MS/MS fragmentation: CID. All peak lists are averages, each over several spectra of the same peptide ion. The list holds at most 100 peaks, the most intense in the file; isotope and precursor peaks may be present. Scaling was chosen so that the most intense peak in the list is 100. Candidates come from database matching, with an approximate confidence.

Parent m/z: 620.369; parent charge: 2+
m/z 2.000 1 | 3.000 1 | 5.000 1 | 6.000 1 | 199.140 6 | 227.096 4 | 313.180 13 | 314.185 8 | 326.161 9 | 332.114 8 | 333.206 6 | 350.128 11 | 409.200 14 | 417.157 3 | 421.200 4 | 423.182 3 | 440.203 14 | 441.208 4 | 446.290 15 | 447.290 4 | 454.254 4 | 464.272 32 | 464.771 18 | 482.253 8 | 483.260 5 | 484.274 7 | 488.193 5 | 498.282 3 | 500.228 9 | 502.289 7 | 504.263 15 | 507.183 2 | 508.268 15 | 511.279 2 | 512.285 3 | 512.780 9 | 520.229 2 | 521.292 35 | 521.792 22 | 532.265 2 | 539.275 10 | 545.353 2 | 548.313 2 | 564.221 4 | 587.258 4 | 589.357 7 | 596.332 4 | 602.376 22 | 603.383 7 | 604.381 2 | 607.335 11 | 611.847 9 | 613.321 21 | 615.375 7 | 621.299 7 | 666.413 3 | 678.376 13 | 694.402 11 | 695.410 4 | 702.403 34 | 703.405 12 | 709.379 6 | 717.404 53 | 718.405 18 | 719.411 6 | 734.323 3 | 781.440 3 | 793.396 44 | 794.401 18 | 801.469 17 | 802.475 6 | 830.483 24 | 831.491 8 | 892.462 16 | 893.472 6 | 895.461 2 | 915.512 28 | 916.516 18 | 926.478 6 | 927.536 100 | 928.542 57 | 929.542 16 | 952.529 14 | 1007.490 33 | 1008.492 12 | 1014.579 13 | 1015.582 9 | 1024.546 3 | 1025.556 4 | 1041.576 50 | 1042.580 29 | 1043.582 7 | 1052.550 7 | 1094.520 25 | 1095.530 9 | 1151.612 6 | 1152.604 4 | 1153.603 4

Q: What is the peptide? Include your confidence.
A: VVNPIDGVIVSK
Conf.: 0.99

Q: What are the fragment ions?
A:
199.140	b(2)
313.180	b(3)
326.161	PID internal
333.206	y(3)
440.203	NPID internal
441.208	NPID internal isotope
446.290	y(4)
447.290	y(4) isotope
464.272	y(9) 2+
464.771	y(9) 2+ isotope
482.253	PIDGV internal
483.260	PIDGV internal isotope
512.285	y(10)-H2O 2+
512.780	y(10)-NH3 2+
521.292	y(10) 2+
521.792	y(10) 2+ isotope
545.353	y(5)
602.376	y(6)
603.383	y(6) isotope
604.381	y(6) 2nd isotope
611.847	parent-NH3 2+
717.404	y(7)
718.405	y(7) isotope
719.411	y(7) 2nd isotope
830.483	y(8)
831.491	y(8) isotope
927.536	y(9)
928.542	y(9) isotope
929.542	y(9) 2nd isotope
1024.546	y(10)-NH3
1025.556	y(10)-NH3 isotope
1041.576	y(10)
1042.580	y(10) isotope
1043.582	y(10) 2nd isotope